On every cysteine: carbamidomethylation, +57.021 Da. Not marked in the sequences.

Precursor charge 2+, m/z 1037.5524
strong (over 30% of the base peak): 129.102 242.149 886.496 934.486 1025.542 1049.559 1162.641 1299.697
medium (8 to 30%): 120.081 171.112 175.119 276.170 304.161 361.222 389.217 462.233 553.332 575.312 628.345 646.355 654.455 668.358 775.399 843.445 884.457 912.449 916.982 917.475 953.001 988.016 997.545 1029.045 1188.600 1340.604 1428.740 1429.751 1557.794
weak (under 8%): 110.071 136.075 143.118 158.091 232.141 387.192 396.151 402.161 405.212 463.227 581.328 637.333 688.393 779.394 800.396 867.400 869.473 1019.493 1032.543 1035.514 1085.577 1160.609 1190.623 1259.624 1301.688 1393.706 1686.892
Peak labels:
175.119  y1 +R
304.161  y2 +E
405.212  y3 +T
462.233  y4 +G
575.312  y5 +I
688.393  y6 +I
886.496  y8 +PT
1049.559  y9 +Y
1162.641  y10 +I
1299.697  y11 +H
1428.740  y12 +E
1557.794  y13 +E
779.394  y13++
843.445  y14++ +K
916.982  y15++ +F
988.016  y17++ +AA
171.112  b2 +VA
242.149  b3 +A
389.217  b4 +F
646.355  b6 +KE
775.399  b7 +E
912.449  b8 +H
1025.542  b9 +I
1188.600  b10 +Y
158.091  y1-NH3
387.192  y3-H2O
869.473  y8-NH3
1032.543  y9-NH3
628.345  b6-H2O
143.118  a2
361.222  a4
884.457  a8
997.545  a9
1160.609  a10
1029.045  prec-NH3++
276.170  int(FK)
396.151  int(EEH)
110.071  imm(H)
120.081  imm(F)
136.075  imm(Y)
1429.751  y12 13C
Call: VAAFKEEHIYPTIIGTER - 99%
PTMs: none
Calculated monoisotopic mass: 2073.0895 Da
Error: +0.4 ppm
Backbone bonds with an ion: 16 of 17
Source protein: Pseudouridylate synthase 1 homolog (PUS1, Q9Y606)
Residues: 365-382
Residues whose order the peaks leave open: P11-T12

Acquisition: Organism: Homo sapiens. Fragment ions were generated by HCD.